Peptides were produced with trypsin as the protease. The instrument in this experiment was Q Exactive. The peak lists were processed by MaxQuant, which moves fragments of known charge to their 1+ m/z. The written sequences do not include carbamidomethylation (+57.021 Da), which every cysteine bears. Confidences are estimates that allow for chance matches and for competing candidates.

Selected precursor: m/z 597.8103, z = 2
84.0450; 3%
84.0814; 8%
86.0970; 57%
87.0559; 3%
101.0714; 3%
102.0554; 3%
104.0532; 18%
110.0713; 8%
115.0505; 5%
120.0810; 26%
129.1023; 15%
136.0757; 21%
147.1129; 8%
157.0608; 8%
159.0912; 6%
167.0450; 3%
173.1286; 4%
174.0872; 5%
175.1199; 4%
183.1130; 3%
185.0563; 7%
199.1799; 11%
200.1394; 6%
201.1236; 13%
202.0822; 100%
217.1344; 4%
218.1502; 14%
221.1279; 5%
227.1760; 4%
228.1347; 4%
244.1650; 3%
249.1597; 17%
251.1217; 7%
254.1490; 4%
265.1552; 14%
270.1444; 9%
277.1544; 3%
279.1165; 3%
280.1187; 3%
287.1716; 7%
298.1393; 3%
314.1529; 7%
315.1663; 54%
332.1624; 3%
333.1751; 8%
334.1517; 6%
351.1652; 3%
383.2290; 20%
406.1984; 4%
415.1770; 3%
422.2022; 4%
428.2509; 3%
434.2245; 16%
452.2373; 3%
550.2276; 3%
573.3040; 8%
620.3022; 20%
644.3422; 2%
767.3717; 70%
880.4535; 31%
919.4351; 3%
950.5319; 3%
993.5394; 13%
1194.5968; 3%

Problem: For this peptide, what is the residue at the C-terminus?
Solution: It is lysine (K).

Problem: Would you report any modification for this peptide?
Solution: No, none.

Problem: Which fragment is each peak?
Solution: 147.1129 y1 +K, 218.1502 y2 +A, 333.1751 y3 +D, 434.2245 y4 +T, 620.3022 y5 +W, 767.3717 y6 +F, 880.4535 y7 +I, 993.5394 y8 +L, 202.0822 b2 +SN, 315.1663 b3 +L, 428.2509 b4 +I, 129.1023 y1-H2O, 200.1394 y2-H2O, 201.1236 y2-NH3, 185.0563 b2-NH3, 298.1393 b3-NH3, 174.0872 a2, 287.1716 a3, 199.1799 int LI-CO, 227.1760 int LI, 228.1347 int NL, 550.2276 int FWTD, 84.0814 K-NH3 immonium, 86.0970 L/I immonium, 87.0559 N immonium, 120.0810 F immonium, 159.0912 W immonium

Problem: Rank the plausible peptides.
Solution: SNLIFWTDAK
Probability: 99%

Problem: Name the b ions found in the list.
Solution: b2, b3 and b4.